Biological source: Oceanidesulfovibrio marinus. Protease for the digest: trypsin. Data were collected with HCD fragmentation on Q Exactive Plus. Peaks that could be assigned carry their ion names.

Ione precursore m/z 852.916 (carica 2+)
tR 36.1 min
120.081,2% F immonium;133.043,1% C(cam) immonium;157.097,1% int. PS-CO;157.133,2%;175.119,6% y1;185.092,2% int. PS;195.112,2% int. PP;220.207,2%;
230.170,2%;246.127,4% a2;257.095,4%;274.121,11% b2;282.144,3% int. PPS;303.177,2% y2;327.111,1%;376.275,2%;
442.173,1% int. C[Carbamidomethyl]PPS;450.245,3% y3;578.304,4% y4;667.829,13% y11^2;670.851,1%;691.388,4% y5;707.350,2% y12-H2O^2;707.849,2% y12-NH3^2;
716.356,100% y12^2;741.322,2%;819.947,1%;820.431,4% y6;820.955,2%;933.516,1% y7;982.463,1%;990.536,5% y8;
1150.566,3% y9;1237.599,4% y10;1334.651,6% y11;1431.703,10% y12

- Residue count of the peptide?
  Number of residues: 14.

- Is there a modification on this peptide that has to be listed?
  Yes; carbamidomethylation on C2 and carbamidomethylation on C6.

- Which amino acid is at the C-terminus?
  Arginine, symbol R.

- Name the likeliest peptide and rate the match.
  LC[Carbamidomethyl]PPSC[Carbamidomethyl]GLEIQFQR
Conf.: 0.99
Other candidates: none close

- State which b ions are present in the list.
  b2.

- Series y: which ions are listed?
  y1, y2, y3, y4, y5, y6, y7, y8, y9, y10, y11 and y12.

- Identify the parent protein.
  CoB--CoM heterodisulfide reductase iron-sulfur subunit A family protein (DQK91_00235, A0A6P1ZKR0), residues 51 to 64.

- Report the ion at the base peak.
  The peak at m/z 716.356 belongs to y12^2, i.e. the last 12 residues (PPSCGLEIQFQR), charge 2+.